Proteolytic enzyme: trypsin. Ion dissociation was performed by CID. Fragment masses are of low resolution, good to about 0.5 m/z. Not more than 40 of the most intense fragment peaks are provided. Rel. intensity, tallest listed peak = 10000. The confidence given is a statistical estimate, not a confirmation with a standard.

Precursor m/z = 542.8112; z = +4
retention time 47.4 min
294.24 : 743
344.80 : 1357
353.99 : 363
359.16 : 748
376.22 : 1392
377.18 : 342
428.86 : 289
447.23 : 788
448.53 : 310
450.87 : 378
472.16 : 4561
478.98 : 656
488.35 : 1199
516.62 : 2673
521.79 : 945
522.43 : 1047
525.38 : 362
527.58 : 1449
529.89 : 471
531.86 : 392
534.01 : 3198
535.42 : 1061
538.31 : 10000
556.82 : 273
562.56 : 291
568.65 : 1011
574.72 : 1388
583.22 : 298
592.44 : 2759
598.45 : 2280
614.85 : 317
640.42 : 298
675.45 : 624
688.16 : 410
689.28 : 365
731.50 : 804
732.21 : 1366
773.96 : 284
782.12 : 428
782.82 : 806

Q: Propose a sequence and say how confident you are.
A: {"(+229.16)-TLGLFQHHDAITGTAK(+229.16)": 0.95}

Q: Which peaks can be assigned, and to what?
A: 538.31: p-H2O(4+), 598.45: b15(3+), 376.22: y1, 574.72: b14(3+), 732.21: b11(2+), 488.35: b11(3+), 782.82: b12(2+), 447.23: y2, 675.45: b10(2+), 377.18: y1+i

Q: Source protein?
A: Alpha-mannosidase 2x (Man2a2, Q8BRK9), residues 562 to 577 (not unique: other genes encoding it, 1).